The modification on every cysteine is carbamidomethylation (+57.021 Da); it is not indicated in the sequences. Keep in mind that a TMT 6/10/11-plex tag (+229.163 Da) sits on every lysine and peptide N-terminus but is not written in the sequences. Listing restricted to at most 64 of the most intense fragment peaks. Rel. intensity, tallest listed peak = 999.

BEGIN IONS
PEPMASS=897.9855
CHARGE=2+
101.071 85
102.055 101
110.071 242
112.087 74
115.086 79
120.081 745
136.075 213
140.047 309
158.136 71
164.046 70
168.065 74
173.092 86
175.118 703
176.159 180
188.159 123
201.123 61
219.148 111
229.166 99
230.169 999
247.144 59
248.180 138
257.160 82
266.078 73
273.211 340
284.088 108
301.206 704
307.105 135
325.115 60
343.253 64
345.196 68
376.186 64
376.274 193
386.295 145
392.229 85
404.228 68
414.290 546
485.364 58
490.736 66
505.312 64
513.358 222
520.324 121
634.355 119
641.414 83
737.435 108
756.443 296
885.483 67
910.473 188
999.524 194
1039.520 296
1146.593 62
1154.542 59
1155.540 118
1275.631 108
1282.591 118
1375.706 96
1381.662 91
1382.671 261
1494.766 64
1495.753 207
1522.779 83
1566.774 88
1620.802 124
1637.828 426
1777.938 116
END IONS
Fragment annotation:
y(1): 175.118
y(4): 520.324
y(8): 910.473
y(9): 1039.520
y(10): 1154.542
y(11): 1282.591
y(12): 1381.662
y(13): 1494.766
b(1): 301.206
b(2): 414.290
b(3): 513.358
b(4): 641.414
b(5): 756.443
b(6): 885.483
b(8): 999.524
b(9): 1146.593
b(10): 1275.631
y(2)-NH3: 257.160
y(3)-NH3: 404.228
a(1): 273.211
a(2): 386.295
a(3): 485.364
int(VF-CO): 219.148
int(VF): 247.144
int(FEV): 376.186
Q immonium: 101.071
E immonium: 102.055
R-NH3 immonium: 112.087
F immonium: 120.081
tag ion: 230.169
Hits:
  ALVQDEGGFEVFVR (99%)
PTMs: only the fixed ones
Chemical formula: C79[13C]4H128N19[15N]O24
Monoisotopic mass: 1793.9515 Da
Error: +2.8 ppm
Matched intensity: 61%
Bonds covered: 10 of 13
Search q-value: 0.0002
Protein's organism: Nematostella vectensis
Observed mass: 1793.956 Da
Order not shown by the fragments: V11-V13

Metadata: The sample analysed here came from Nematostella vectensis. The study defines the extracellular matrix proteome (matrisome) of the sea anemone Nematostella vectensis and how it changes across life stages. Decellularized mesoglea from planula larvae (3 dpf), primary polyps (10 dpf) and adults was analysed in biological triplicates by TMT9plex quantitative proteomics with high pH fractionation. Recorded for this sample: material: decellularized mesoglea (extracellular matrix). The digesting enzyme was trypsin. Spectra were acquired on Q Exactive.